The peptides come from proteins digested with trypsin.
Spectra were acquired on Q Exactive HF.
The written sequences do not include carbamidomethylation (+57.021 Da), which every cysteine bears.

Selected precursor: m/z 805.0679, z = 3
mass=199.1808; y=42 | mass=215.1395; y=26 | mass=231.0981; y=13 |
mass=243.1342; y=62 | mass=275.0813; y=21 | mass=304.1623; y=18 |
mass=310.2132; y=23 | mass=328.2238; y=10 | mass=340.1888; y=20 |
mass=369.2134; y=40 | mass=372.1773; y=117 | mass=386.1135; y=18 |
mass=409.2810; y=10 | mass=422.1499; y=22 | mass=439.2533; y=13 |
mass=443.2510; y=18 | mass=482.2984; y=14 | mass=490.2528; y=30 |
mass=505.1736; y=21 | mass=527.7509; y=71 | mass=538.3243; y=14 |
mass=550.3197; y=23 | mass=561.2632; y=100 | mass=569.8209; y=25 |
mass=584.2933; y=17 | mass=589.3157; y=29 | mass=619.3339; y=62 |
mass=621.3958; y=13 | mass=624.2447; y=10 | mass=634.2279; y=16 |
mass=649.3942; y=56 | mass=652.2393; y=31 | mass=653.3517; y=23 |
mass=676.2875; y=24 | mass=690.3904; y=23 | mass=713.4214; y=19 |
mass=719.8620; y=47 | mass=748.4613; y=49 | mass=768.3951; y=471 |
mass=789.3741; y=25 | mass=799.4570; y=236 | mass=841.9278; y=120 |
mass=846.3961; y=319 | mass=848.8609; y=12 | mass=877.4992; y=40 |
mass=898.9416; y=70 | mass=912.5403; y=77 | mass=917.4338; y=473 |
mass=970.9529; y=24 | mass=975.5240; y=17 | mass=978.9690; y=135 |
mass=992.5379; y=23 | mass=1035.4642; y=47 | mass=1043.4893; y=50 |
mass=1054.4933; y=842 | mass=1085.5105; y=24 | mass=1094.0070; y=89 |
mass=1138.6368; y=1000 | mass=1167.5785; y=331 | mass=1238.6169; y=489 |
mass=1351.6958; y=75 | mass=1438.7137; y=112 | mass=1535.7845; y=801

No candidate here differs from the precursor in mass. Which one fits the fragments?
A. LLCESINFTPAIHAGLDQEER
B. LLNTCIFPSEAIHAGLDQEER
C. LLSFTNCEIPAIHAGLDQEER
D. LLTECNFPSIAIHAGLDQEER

Candidate D.

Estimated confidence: 99%
Ions assigned:
  304.1623 y2+
  561.2632 y4+
  676.2875 y5+
  789.3741 y6+
  846.3961 y7+
  917.4338 y8+
  1054.4933 y9+
  527.7509 y9++
  1167.5785 y10+
  584.2933 y10++
  1238.6169 y11+
  1351.6958 y12+
  719.8620 y13++
  1535.7845 y14+
  768.3951 y14++
  841.9278 y15++
  898.9416 y16++
  978.9690 y17++
  1043.4893 y18++
  1094.0070 y19++
  328.2238 b3+
  310.2132 b3-H2O+
  439.2533 b4-H2O+
  199.1808 a2+
  215.1395 internal LT
  231.0981 internal TE
  275.0813 internal CN
  369.2134 internal PSIA
  422.1499 internal CNF
  482.2984 internal PSIAI
  505.1736 internal TECN
Probably co-isolated: IEEVPELPLVVEDK (2+, m/z 804.94): b2+ 243.1342, b3+ 372.1773, y4+ 490.2528, y5+ 589.3157, y7+ 799.4570, y8+ 912.5403, y10+ 1138.6368